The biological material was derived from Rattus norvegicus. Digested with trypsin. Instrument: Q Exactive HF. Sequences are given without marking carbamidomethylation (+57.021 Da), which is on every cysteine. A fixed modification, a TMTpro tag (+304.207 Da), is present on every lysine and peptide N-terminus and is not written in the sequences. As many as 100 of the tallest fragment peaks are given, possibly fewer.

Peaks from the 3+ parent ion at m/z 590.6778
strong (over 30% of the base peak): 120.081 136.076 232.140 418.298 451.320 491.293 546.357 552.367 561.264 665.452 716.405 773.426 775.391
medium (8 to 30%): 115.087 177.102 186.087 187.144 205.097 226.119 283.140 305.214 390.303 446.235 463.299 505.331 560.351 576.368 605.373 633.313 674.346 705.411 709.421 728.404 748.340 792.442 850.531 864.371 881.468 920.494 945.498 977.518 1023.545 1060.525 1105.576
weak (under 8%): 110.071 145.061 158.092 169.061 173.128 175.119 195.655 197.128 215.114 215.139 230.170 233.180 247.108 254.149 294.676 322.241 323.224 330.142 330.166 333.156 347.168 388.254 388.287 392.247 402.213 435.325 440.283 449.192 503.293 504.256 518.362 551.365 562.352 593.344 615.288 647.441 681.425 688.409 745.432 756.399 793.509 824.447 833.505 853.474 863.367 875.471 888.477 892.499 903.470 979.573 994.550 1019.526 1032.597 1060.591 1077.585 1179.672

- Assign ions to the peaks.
  imm. F = 120.081, internal QG-CO = 158.092, internal GF-CO = 177.102, internal QG = 186.087, internal LT-CO = 187.144, internal LT-H2O = 197.128, internal GF = 205.097, internal LT = 215.139, internal PQ = 226.119, internal PQG = 283.140, cleaved tag = 305.214, internal QGF = 333.156, y4-H2O++ = 388.254, y1 = 451.320, a1 = 463.299, b1 = 491.293, y2 = 552.367, a2 = 560.351, internal PQGFGQ = 615.288, y3-H2O = 647.441, y3 = 665.452, a3 = 688.409, b3 = 716.405, a4 = 745.432, b4-NH3 = 756.399, b4 = 773.426, y4 = 793.509, y5-NH3 = 833.505, y5 = 850.531, a5 = 892.499, b5-NH3 = 903.470, b5 = 920.494, b6 = 977.518, a7 = 1077.585, b7 = 1105.576

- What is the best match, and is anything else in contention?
  WPQGFGQLTK 0.99
Probable co-eluting peptide: SLAESIDDALNCR [z=3] - y1 = 175.119, y3 = 449.192, b2 = 505.331, b3 = 576.368, y5 = 633.313, b4 = 705.411, y6 = 748.340, b5 = 792.442, y7 = 863.367